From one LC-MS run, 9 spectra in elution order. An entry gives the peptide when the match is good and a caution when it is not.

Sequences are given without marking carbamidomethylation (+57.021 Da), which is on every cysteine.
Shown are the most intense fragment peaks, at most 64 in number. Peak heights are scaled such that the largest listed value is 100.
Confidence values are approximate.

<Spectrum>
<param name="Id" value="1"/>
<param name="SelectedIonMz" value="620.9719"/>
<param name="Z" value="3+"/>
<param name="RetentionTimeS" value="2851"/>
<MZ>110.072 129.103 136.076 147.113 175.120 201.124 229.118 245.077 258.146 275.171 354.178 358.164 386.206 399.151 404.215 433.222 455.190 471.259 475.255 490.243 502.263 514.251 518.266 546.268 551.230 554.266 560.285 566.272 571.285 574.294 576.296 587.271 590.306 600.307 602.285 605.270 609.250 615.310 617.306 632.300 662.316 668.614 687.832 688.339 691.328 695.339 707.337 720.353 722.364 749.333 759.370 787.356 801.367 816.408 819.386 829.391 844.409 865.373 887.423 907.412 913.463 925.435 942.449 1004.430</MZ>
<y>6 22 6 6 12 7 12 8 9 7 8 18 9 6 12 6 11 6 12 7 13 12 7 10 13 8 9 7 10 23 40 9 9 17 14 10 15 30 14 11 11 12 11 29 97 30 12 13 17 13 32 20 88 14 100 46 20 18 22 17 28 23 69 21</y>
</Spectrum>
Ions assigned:
129.103 → y1-H2O
147.113 → y1
201.124 → a2
229.118 → b2
245.077 → int DE
258.146 → y2-NH3
275.171 → y2
358.164 → b3
386.206 → y3-H2O
404.215 → y3
471.259 → int IKND
475.255 → y4
576.296 → y5
691.328 → y6
695.339 → y12(2+)
801.367 → y7-H2O
816.408 → y14(2+)
819.386 → y7
925.435 → b8-NH3
942.449 → b8
Best hit: IDEIKNDNVQDTAEQK selected as M+1
Certainty: 90%
Calculated mass: 1858.8908 Da
Measured neutral mass: 1859.894 Da (M+1 peak)
Residues the ladder does not order: I1-D2, K5-N8

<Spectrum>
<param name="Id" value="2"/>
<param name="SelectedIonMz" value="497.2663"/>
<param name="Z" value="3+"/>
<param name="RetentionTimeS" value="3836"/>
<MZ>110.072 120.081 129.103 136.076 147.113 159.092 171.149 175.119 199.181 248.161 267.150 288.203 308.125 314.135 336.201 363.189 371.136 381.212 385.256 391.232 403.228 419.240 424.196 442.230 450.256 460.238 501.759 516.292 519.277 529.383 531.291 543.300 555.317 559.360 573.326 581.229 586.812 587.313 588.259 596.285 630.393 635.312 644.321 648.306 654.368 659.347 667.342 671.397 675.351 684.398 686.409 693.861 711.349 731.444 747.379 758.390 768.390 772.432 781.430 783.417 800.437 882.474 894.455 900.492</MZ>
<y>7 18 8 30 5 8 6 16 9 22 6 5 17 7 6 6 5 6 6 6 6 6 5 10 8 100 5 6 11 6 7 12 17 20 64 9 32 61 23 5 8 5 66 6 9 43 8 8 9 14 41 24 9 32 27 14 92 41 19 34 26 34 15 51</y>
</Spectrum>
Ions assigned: no assignments
Best hit: no confident match
Measured neutral mass: 1488.777 Da
Some peaks fit a peptide that may have been co-isolated: SGYLLPDTK, charge 2, m/z 497.27; its peaks: y1 147.113, y2 248.161, b3 308.125, y3 363.189, y4 460.238, y5 573.326, y6 686.409

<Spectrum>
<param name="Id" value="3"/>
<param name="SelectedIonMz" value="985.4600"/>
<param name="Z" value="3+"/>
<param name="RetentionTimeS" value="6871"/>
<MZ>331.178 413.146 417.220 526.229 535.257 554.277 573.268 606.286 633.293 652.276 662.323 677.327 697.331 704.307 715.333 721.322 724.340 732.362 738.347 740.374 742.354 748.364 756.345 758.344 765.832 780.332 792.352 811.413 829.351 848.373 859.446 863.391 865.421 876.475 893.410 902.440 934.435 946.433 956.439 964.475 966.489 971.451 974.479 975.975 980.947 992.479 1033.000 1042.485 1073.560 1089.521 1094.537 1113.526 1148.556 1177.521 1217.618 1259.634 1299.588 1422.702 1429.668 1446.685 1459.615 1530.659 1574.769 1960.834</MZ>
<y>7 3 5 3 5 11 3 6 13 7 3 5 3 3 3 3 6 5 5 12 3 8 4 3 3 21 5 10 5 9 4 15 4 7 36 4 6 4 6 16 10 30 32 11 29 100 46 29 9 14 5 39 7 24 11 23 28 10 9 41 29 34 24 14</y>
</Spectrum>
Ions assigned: no assignments
Best hit: no peptide assigned
Measured neutral mass: 2953.358 Da

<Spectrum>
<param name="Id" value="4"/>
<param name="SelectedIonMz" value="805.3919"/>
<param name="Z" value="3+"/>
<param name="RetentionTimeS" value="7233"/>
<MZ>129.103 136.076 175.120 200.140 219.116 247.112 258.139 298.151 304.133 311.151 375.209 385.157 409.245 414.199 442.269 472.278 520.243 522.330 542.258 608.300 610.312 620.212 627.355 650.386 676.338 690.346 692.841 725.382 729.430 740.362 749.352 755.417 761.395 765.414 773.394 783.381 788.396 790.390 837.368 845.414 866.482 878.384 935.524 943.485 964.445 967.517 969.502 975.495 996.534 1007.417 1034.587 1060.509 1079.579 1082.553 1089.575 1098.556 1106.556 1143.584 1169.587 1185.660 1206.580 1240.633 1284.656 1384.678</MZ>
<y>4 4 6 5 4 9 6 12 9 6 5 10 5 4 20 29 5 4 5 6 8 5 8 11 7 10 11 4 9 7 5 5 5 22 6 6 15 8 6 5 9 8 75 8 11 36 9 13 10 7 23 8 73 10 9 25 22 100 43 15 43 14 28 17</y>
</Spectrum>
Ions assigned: no assignments
Best hit: unassigned
Measured neutral mass: 2413.154 Da
Some peaks fit a peptide that may have been co-isolated: LDTGSTVGIDGALYVK, charge 2, m/z 804.93; its peaks: y3 409.245, y4 522.330, y6 650.386, y7 765.414, y9 935.524, y10 1034.587

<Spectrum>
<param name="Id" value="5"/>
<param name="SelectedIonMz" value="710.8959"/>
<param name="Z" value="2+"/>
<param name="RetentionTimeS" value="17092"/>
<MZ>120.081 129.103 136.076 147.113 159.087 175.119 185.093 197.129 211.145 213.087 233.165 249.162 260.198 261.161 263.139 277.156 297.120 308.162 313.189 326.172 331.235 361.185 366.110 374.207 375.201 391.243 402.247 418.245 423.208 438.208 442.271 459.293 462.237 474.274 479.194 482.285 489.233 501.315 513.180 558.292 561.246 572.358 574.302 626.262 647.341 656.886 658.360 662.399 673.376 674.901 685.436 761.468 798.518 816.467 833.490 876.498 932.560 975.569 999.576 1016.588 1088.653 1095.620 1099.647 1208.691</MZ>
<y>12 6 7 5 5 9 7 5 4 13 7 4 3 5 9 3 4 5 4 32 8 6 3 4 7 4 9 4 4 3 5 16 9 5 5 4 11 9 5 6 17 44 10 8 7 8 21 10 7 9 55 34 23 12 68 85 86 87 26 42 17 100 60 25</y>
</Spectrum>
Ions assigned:
120.081 → immonium F
129.103 → y1-H2O
136.076 → immonium Y
147.113 → y1
185.093 → a2
213.087 → b2
260.198 → y2
308.162 → b3-H2O
313.189 → int LQA
326.172 → b3
331.235 → y3
361.185 → int VNF
374.207 → int PLY
375.201 → int NFL
442.271 → y4-NH3
459.293 → y4
474.274 → int VNFL
489.233 → b4
816.467 → y7-NH3
833.490 → y7
932.560 → y8
1095.620 → y9
Best hit: DPLYVNFLQALK
Certainty: 99%
Calculated mass: 1419.7762 Da
From protein: Smg-4/UPF3 family domain protein (BN1205_100850, A0A125YW30)
Organism: Toxoplasma gondii
Measured neutral mass: 1419.777 Da
Residues the ladder does not order: D1-P2, N6-L8

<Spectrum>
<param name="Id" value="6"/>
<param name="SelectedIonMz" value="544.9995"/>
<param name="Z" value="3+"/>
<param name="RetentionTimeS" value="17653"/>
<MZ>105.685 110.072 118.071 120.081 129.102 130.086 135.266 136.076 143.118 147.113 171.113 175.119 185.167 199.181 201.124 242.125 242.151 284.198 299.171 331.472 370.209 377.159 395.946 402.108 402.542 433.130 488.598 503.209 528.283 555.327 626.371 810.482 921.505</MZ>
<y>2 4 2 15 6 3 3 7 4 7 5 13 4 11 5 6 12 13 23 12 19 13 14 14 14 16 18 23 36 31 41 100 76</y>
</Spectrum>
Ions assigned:
110.072 → immonium H
129.102 → y1-H2O
130.086 → y1-NH3
143.118 → int LG-CO
147.113 → y1
171.113 → int LG
199.181 → a2
201.124 → y2-NH3
242.151 → int LQ
284.198 → b3
299.171 → int GLQ
370.209 → int GLQA
555.327 → y5
810.482 → y8
Best hit: LLGLQAVQALASHLAK
Certainty: 90%
Calculated mass: 1631.9723 Da
Measured neutral mass: 1631.977 Da
Residues the ladder does not order: L1-G3, L4-Q8, A9-A11, S12-A15

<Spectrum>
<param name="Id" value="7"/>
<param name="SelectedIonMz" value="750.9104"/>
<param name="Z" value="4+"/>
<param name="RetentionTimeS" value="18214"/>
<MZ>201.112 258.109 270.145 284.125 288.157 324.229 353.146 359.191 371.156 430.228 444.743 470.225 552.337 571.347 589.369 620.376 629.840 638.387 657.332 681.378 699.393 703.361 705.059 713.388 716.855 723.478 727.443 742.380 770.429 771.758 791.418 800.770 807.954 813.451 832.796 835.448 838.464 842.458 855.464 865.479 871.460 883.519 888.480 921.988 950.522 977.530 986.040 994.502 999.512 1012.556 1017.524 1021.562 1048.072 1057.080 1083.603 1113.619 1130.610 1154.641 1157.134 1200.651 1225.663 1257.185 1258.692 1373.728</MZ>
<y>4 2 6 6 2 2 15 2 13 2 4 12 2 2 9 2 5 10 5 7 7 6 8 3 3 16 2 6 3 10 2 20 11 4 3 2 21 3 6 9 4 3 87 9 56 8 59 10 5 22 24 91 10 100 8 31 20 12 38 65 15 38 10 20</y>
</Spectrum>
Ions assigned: no assignments
Best hit: not identified
Measured neutral mass: 2999.612 Da

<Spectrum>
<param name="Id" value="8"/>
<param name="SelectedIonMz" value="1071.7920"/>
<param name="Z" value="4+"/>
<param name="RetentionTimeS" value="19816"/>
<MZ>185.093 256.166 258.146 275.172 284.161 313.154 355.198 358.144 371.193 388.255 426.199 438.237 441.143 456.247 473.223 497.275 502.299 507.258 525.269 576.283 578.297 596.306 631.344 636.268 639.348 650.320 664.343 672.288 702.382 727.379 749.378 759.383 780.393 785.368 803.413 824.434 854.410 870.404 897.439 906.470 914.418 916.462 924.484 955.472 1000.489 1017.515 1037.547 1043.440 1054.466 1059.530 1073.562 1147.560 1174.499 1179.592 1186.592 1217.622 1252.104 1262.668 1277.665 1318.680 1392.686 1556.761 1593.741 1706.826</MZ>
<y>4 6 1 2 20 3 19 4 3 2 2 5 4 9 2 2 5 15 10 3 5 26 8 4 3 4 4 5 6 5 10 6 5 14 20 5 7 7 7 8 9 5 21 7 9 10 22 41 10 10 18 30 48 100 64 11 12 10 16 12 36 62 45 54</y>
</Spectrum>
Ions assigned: no assignments
Best hit: unknown
Measured neutral mass: 4283.139 Da

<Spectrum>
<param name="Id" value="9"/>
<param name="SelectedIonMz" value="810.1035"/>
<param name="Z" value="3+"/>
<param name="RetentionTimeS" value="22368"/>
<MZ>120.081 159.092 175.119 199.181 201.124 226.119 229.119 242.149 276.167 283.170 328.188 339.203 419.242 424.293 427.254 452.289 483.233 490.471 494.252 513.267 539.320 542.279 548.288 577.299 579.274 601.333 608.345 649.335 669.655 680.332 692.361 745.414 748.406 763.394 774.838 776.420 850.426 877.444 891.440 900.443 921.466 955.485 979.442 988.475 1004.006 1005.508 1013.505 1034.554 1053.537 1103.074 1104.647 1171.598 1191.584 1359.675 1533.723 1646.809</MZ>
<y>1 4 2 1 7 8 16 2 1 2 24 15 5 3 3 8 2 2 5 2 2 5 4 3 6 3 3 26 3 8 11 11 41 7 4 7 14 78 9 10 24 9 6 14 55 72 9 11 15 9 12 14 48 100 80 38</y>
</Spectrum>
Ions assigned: no assignments
Best hit: unassigned
Measured neutral mass: 2427.289 Da

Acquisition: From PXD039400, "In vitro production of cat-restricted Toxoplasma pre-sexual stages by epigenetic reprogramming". The study covers Homo sapiens and Toxoplasma gondii RH. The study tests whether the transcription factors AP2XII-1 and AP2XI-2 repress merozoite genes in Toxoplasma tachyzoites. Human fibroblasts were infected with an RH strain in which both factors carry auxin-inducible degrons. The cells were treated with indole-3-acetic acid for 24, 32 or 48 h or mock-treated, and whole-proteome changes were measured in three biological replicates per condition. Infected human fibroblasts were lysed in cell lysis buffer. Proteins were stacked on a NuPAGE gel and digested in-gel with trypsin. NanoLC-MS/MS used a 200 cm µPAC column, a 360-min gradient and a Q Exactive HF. Experimental condition: strain: RH AP2XII-1 mAID / AP2XI-2 mAID; material: infected human foreskin fibroblast cells; genotype: AP2XII-1 and AP2XI-2 conditional double knockdown (auxin-inducible degron); treatment: indole-3-acetic acid (AP2 depletion); time: 48 h; medium: DMEM with 10% fetal bovine serum. Cleaved with trypsin. These spectra were measured on Q Exactive HF.